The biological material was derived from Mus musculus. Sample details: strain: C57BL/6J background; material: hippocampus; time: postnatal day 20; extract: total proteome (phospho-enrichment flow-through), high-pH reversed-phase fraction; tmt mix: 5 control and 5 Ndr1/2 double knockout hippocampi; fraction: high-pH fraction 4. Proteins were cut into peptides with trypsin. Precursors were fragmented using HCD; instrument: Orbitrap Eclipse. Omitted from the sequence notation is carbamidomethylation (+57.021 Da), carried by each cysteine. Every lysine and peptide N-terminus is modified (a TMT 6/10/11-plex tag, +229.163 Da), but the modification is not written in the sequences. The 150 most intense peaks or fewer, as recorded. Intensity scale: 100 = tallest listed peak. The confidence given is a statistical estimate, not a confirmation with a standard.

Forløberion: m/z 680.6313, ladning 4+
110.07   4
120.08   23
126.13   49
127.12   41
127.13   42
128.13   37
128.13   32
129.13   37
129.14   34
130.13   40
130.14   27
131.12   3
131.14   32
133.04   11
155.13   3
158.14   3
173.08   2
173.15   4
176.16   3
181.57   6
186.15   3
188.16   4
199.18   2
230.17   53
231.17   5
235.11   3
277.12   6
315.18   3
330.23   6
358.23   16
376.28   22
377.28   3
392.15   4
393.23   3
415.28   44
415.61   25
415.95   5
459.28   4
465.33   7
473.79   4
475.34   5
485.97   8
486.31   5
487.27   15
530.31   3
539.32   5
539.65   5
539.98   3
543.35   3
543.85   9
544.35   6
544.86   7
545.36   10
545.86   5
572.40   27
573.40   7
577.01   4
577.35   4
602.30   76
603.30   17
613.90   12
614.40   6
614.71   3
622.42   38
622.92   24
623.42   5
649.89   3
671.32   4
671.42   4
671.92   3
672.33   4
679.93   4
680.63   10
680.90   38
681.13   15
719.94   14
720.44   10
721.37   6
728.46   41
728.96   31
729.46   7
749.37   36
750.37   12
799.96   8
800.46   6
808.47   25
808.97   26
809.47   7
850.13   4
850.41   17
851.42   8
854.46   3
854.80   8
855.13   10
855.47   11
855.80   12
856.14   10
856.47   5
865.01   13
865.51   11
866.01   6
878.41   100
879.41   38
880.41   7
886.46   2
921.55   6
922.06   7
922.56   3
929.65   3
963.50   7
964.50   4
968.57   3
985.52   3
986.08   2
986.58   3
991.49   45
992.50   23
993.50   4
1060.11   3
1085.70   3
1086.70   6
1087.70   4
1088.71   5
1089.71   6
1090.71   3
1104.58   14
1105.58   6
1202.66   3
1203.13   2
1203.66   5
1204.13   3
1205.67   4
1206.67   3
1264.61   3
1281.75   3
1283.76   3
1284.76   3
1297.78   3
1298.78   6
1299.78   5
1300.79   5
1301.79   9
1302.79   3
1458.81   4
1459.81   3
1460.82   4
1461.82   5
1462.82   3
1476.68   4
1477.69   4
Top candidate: QEDFELLCPDGTRKPVK, probability 99%
Mods: only the fixed ones; Chemical formula: C112[13C]12H202N27[15N]3O35S; Precursor error: -0.8 ppm; Explained intensity: 81%; Bonds covered: 13 of 16; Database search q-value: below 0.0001; Measured neutral mass: 2718.496 Da; Order taken from the database: P9-D10, G11-R13
Peak identities: y1 (376.28), y2 (475.34), y3 (572.40), y4 (929.65), y4^2 (465.33), y7^2 (622.42), y7^3 (415.28), y9^2 (728.46), y9^3 (485.97), y10^2 (808.47), y10^3 (539.32), y11^2 (865.01), y11^3 (577.01), y12^2 (921.55), y12^3 (614.71), y13^2 (986.08), b1 (358.23), b2 (487.27), b3 (602.30), b4 (749.37), b5 (878.41), b6 (991.49), b7 (1104.58), b8 (1264.61), b10 (1476.68), y7-17^2 (613.90), y8-17^2 (671.42), y9-17^2 (719.94), y10-17^2 (799.96), a1 (330.23), a2 (459.28), a4 (721.37), a5 (850.41), a6 (963.50), prec^4 (680.63), int. FE (277.12), int. GTR (315.18), int. EDF (392.15), imm(F) (120.08), imm(C(cam)) (133.04), cleaved tag (230.17), tag reporter (126.13), tag reporter (127.12), tag reporter (127.13), tag reporter (128.13), tag reporter (128.13), tag reporter (129.13), tag reporter (129.14), tag reporter (130.13), tag reporter (130.14), tag reporter (131.14), cleaved tag M+1 (231.17), y1 M+1 (377.28), y7^3 M+1 (415.61), y7^3 M+2 (415.95), y9^3 M+1 (486.31), y10^3 M+1 (539.65), y10^3 M+2 (539.98), y3 M+1 (573.40), y11^3 M+1 (577.35), b3 M+1 (603.30), y7-17^2 M+1 (614.40), y7^2 M+1 (622.92), y7^2 M+2 (623.42), y8-17^2 M+1 (671.92), y9-17^2 M+1 (720.44), y9^2 M+1 (728.96), y9^2 M+2 (729.46), b4 M+1 (750.37), y10-17^2 M+1 (800.46), y10^2 M+1 (808.97), y10^2 M+2 (809.47), a5 M+1 (851.42), y11^2 M+1 (865.51), y11^2 M+2 (866.01), b5 M+1 (879.41), b5 M+2 (880.41), y12^2 M+1 (922.06), y12^2 M+2 (922.56), a6 M+1 (964.50), y13^2 M+1 (986.58), b6 M+1 (992.50), b6 M+2 (993.50), b7 M+1 (1105.58), b10 M+1 (1477.69)